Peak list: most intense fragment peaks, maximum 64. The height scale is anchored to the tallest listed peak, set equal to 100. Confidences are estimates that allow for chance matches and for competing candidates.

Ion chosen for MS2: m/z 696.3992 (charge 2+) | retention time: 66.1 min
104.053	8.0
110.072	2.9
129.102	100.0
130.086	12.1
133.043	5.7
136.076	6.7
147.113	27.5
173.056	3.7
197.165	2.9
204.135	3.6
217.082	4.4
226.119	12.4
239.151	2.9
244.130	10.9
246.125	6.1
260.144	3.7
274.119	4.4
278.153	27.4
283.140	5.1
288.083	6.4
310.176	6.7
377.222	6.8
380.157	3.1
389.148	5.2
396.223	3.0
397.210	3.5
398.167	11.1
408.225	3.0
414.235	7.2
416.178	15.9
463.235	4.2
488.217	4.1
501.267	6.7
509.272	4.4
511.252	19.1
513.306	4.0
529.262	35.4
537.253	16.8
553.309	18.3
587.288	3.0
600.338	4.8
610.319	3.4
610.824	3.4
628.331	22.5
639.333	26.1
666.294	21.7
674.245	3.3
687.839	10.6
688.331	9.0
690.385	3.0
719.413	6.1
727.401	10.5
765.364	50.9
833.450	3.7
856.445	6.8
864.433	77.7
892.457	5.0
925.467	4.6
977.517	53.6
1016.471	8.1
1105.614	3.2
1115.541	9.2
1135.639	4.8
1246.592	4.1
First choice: KQALQDTLALYK - highly likely
Elemental formula: C63H106N16O19; Bond coverage: 3 of 11; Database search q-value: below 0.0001; Residues whose order the peaks leave open: K1-Q2, A3-L10
Identified fragments: 129.102 is y1-H2O, 147.113 is y1, 130.086 is y1-NH3, 310.176 is y2, 136.076 is imm(Y), 1135.639 is y10, 239.151 is b2-H2O

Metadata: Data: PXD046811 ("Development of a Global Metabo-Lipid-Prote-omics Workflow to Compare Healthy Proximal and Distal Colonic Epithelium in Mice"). Biological source: Mus musculus. Sample details: genotype: wild type; health: healthy. The peptides result from digestion with trypsin. Spectra were acquired by HCD fragmentation; the instrument was Q Exactive HF-X.